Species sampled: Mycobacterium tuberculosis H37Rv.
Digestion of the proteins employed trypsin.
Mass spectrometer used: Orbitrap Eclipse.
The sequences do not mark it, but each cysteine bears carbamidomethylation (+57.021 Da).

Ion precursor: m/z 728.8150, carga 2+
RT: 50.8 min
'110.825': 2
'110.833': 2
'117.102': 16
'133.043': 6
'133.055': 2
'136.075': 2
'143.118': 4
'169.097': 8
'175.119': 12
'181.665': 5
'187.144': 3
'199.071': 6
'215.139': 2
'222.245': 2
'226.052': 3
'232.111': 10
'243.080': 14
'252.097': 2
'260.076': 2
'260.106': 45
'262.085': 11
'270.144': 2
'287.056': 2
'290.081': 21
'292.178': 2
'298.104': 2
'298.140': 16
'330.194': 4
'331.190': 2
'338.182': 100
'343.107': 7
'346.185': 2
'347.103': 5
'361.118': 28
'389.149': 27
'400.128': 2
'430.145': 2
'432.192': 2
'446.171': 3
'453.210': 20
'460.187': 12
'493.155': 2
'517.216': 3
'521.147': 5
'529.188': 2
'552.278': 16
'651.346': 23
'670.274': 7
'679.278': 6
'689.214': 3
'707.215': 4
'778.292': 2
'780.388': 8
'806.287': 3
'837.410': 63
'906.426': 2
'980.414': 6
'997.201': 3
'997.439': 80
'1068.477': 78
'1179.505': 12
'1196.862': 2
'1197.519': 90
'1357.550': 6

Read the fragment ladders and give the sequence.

From precursor m/z 728.8150 and charge 2+, the neutral mass comes to 1455.615 Da.

y series (read from the C-terminus; start 19.018, water plus a proton):
y1 175.119: +156.101 = R
y2 338.182: +163.063 = Y
y3 453.210: +115.028 = D
y4 552.278: +99.068 = V
y5 651.346: +99.068 = V
y6 780.388: +129.042 = E
y7 837.410: +57.022 = G
y8 997.439: +160.029 = C(+57.02)
y9 1068.477: +71.038 = A
y10 1197.519: +129.042 = E
y11 1357.550: +160.031 = C(+57.02)
Last y -> MH+ (whole peptide): 99.07 = V

Reading the b ions from the N-terminus, with a proton (1.007) as the start:
b2 260.106: +259.099 = a gap that could be C(+57.02) + V, or M + Q
b3 389.149: +129.043 = E
b4 460.187: +71.038 = A
b(n) 806.287: +346.100 = a gap that could be C(+57.02) + W

Peptide matched to the spectrum: VCEACGEVVDYR, computed mass 1455.612 Da.

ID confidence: 0.99
Peak assignments: 338.182 (y2); 1197.519 (y10); 997.439 (y8); 1068.477 (y9); 837.410 (y7); 260.106 (b2); 361.118 (internal CEA); 389.149 (b3); 651.346 (y5); 290.081 (internal CE); 453.210 (y3); 552.278 (y4); 1179.505 (y10-18); 175.119 (y1); 460.187 (b4); 262.085 (internal CE-28); 232.111 (a2); 780.388 (y6); 343.107 (internal CEA-18); 670.274 (y11-18^2+); 679.278 (y11^2+); 980.414 (y8-17); 1357.550 (y11); 133.043 (imm C(cam)); 347.103 (internal CGE); 521.147 (internal CEAC); 806.287 (b7); 446.171 (internal CGEV); 432.192 (a4); 136.075 (imm Y)